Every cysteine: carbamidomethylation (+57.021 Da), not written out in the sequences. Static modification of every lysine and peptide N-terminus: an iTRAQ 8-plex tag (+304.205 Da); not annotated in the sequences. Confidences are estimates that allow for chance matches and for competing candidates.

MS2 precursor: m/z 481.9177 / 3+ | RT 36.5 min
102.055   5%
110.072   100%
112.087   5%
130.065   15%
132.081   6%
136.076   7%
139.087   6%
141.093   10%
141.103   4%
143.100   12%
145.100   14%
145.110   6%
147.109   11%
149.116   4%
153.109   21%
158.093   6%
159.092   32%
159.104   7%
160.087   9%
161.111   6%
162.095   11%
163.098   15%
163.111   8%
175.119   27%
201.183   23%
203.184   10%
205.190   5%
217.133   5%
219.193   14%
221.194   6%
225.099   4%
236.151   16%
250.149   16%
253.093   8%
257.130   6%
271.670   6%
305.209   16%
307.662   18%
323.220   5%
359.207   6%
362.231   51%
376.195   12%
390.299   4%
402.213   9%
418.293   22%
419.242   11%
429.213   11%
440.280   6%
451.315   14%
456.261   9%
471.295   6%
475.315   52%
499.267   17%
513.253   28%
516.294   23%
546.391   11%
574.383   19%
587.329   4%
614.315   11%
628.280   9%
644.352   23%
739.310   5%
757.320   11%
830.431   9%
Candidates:
1. GHDWGAPPFR (99%)
Error: -3.4 ppm
From protein: Sushi domain-containing protein 2 (SUSD2, Q9UGT4)
Position in protein: 389-398
Organism: Homo sapiens
Measured neutral mass: 1442.731 Da
Residues whose order the peaks leave open: P8-F9
Peaks accounted for:
102.055   5% = n/a
110.072   100% = imm H
112.087   5% = imm R-17
130.065   15% = n/a
132.081   6% = n/a
136.076   7% = n/a
139.087   6% = n/a
141.093   10% = n/a
141.103   4% = n/a
143.100   12% = n/a
145.100   14% = n/a
145.110   6% = n/a
147.109   11% = n/a
149.116   4% = n/a
153.109   21% = n/a
158.093   6% = y1-17
159.092   32% = imm W
159.104   7% = n/a
160.087   9% = n/a
161.111   6% = n/a
162.095   11% = n/a
163.098   15% = n/a
163.111   8% = n/a
175.119   27% = y1
201.183   23% = n/a
203.184   10% = n/a
205.190   5% = n/a
217.133   5% = n/a
219.193   14% = n/a
221.194   6% = n/a
225.099   4% = internal-HD-28
236.151   16% = n/a
250.149   16% = b2(2+)
253.093   8% = internal-HD
257.130   6% = n/a
271.670   6% = n/a
305.209   16% = n/a
307.662   18% = b3(2+)
323.220   5% = n/a
359.207   6% = n/a
362.231   51% = b1
376.195   12% = n/a
390.299   4% = n/a
402.213   9% = y3-17
418.293   22% = n/a
419.242   11% = y3
429.213   11% = b5(2+)
440.280   6% = n/a
451.315   14% = n/a
456.261   9% = n/a
471.295   6% = a2
475.315   52% = n/a
499.267   17% = y4-17
513.253   28% = b7(2+)
516.294   23% = y4
546.391   11% = n/a
574.383   19% = n/a
587.329   4% = y5
614.315   11% = b3
628.280   9% = n/a
644.352   23% = y6
739.310   5% = n/a
757.320   11% = n/a
830.431   9% = y7
Apparently also in the isolation window: LGVIEDHSNR, charge 3, m/z 481.93; its peaks: 376.195 y3, 475.315 b2, 574.383 b3, 628.280 y5, 757.320 y6

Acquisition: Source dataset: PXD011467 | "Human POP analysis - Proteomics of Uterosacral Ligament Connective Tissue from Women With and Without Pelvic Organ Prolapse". Sampled organism(s): Homo sapiens. Sample conditions: material: uterosacral ligament connective tissue. Digested with trypsin. Acquisition instrument: Q Exactive.